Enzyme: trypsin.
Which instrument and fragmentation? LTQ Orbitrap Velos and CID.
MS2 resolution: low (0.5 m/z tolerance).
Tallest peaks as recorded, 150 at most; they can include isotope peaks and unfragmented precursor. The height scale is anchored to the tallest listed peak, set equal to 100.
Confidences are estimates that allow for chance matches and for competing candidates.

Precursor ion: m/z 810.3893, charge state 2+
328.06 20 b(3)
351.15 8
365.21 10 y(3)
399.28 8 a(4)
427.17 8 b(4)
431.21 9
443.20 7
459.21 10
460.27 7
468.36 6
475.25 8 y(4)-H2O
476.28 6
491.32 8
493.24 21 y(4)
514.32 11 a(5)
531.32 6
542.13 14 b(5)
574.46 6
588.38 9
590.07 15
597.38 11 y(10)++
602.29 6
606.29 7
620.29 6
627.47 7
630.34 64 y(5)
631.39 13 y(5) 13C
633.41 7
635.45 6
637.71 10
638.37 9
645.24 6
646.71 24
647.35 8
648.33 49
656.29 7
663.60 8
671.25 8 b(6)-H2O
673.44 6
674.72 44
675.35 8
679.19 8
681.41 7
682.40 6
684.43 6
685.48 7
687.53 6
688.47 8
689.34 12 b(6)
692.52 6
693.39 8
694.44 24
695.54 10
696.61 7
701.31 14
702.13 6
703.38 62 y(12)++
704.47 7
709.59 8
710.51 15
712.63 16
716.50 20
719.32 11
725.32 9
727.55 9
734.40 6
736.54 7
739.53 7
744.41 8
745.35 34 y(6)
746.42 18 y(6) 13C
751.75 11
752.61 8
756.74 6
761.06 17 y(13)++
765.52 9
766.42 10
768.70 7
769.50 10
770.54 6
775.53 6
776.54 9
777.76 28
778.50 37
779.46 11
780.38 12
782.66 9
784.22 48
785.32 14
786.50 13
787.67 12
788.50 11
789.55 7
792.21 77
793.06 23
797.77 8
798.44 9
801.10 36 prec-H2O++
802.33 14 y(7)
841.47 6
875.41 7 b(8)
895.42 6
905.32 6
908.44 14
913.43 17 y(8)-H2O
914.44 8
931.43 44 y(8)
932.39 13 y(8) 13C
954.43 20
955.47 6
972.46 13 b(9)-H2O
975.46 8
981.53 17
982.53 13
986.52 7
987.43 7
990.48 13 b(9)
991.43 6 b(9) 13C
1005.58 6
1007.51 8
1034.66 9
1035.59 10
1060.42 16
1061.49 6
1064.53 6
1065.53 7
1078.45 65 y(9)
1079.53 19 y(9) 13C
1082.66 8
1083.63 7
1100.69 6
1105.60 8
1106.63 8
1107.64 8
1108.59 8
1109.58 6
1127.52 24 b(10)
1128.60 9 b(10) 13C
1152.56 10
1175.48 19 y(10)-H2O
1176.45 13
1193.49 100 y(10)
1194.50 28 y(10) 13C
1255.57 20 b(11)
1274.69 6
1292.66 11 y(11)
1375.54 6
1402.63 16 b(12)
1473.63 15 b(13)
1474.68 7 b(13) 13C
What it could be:
1) VDLVDFEGN(deam)HQFAK [fairly confident]
Mods: deamidation on N9
Calculated mass: 1618.7627 Da
Share of listed intensity explained: 40%
Cleavages seen: 13 of 13
Neutral mass: 1618.764 Da